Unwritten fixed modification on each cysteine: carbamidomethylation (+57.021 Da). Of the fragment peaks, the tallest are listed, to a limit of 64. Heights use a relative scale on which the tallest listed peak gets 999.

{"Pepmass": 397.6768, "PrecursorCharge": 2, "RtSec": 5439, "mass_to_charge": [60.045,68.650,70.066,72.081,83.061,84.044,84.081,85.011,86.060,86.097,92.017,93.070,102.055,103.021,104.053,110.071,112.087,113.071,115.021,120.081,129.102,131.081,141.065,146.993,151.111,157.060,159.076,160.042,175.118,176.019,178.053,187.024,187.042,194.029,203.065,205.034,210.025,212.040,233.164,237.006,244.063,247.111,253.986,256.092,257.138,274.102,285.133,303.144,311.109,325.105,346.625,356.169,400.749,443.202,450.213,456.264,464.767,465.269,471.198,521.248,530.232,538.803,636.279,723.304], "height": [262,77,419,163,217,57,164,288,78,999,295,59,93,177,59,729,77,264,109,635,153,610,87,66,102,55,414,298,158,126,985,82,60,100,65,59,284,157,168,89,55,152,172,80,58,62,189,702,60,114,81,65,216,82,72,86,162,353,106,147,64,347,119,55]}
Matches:
  ASDAFHF 98%
Modified residues: none
Chemical formula: C37H47N9O11
Theoretical neutral mass: 793.3395 Da
Error: -0.6 ppm
Backbone bonds with an ion: 5 of 6
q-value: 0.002
Measured neutral mass: 793.339 Da
Order taken from the database: H6-F7
Fragment assignments:
mz,ion
303.144,y2
450.213,y3
521.248,y4
636.279,y5
723.304,y6
159.076,b2
274.102,b3
285.133,y2-H2O
141.065,b2-H2O
256.092,b3-H2O
131.081,a2
356.169,internal AFH
471.198,internal DAFH
60.045,imm S
110.071,imm H
120.081,imm F

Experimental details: The study's record names Homo sapiens and Mus musculus. Peptides were produced with trypsin as the protease. Measurements were performed with Q Exactive as the instrument.